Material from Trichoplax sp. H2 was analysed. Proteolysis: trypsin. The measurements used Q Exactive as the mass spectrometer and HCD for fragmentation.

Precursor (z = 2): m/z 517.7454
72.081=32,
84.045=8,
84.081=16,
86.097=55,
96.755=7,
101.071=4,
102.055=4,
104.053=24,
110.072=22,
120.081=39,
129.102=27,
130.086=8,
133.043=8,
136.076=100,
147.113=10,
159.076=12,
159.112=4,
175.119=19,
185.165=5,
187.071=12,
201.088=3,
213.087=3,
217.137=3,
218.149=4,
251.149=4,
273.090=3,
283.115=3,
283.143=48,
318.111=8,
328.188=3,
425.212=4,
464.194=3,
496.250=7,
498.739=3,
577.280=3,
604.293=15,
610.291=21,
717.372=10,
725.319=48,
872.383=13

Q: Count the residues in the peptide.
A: 10 amino acid residues.

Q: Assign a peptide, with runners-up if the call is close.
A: DAMIGEAEAK
How sure: almost certain

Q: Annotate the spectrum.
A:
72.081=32 ?,
84.045=8 imm(E-H2O),
84.081=16 imm(K-NH3),
86.097=55 imm(L/I),
96.755=7 ?,
101.071=4 ?,
102.055=4 imm(E),
104.053=24 imm(M),
110.072=22 ?,
120.081=39 ?,
129.102=27 y1-H2O,
130.086=8 y1-NH3,
133.043=8 ?,
136.076=100 ?,
147.113=10 y1,
159.076=12 a2,
159.112=4 ?,
175.119=19 ?,
185.165=5 ?,
187.071=12 b2,
201.088=3 ?,
213.087=3 ?,
217.137=3 ?,
218.149=4 y2,
251.149=4 ?,
273.090=3 ?,
283.115=3 ?,
283.143=48 ?,
318.111=8 b3,
328.188=3 ?,
425.212=4 ?,
464.194=3 ?,
496.250=7 ?,
498.739=3 ?,
577.280=3 ?,
604.293=15 y6,
610.291=21 ?,
717.372=10 y7,
725.319=48 ?,
872.383=13 ?
Probable co-eluting peptide: YFDNASYR (2+, m/z 518.23): y1 175.12, y3 425.21, y4 496.25, y5 610.29, y6 725.32, y7 872.38